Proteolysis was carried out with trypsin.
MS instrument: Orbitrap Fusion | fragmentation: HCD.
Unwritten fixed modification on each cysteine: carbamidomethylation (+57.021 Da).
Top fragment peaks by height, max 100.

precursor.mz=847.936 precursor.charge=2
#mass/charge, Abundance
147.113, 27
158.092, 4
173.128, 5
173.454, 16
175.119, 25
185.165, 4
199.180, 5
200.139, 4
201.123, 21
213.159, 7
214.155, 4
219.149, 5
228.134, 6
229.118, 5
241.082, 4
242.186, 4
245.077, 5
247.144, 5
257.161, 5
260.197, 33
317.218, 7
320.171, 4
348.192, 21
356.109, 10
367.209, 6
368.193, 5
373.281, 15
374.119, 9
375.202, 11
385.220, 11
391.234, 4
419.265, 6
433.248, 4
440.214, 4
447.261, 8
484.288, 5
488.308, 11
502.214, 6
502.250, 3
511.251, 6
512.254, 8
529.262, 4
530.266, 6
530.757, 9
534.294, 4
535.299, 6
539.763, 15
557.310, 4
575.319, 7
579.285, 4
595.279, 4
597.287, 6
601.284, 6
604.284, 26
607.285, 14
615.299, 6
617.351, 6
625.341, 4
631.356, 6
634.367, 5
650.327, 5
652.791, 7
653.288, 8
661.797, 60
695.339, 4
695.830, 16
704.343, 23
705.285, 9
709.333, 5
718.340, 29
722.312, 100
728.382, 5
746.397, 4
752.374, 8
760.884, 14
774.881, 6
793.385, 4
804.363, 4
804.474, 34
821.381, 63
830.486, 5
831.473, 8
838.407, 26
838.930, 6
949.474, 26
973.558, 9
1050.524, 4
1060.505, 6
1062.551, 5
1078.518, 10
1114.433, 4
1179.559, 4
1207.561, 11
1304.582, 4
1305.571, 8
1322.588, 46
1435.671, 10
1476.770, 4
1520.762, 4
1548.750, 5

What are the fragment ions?
147.113 (y1 +K) | 260.197 (y2 +L) | 373.281 (y3 +I) | 488.308 (y4 +D) | 617.351 (y5 +E) | 746.397 (y6 +E) | 973.558 (y8 +VK) | 320.171 (b2 +RY) | 607.285 (b5 +SAE) | 722.312 (b6 +D) | 821.381 (b7 +V) | 949.474 (b8 +K) | 1078.518 (b9 +E) | 539.763 (b9++) | 1207.561 (b10 +E) | 604.284 (b10++) | 1322.588 (b11 +D) | 661.797 (b11++) | 1435.671 (b12 +I) | 718.340 (b12++) | 1548.750 (b13 +L) | 774.881 (b13++) | 242.186 (y2-H2O) | 728.382 (y6-H2O) | 1520.762 (y13-H2O) | 760.884 (y13-H2O++) | 705.285 (b6-NH3) | 1060.505 (b9-H2O) | 530.757 (b9-H2O++) | 595.279 (b10-H2O++) | 1304.582 (b11-H2O) | 1305.571 (b11-NH3) | 652.791 (b11-H2O++) | 653.288 (b11-NH3++) | 709.333 (b12-H2O++) | 579.285 (a5) | 793.385 (a7) | 1050.524 (a9) | 1179.559 (a10) | 838.930 (precursor-H2O++) | 201.123 (internal-DI-CO) | 229.118 (internal-DI) | 245.077 (internal-ED) | 356.109 (internal-EED-H2O) | 374.119 (internal-EED) | 502.214 (internal-KEED)

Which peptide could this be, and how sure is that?
RYSAEDVKEEDILK
How sure: confident, 99%

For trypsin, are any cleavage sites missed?
No cut occurred after R1 and K8, so the count is 2.

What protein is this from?
Nitroreductase family protein (HMPREF0397_0434, D5RB49), residues 15 to 28.

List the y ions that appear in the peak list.
y1, y2, y3, y4, y5, y6 and y8.

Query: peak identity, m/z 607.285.
mz=607.285; ion=b5; description=the first 5 residues (RYSAE), charge 1+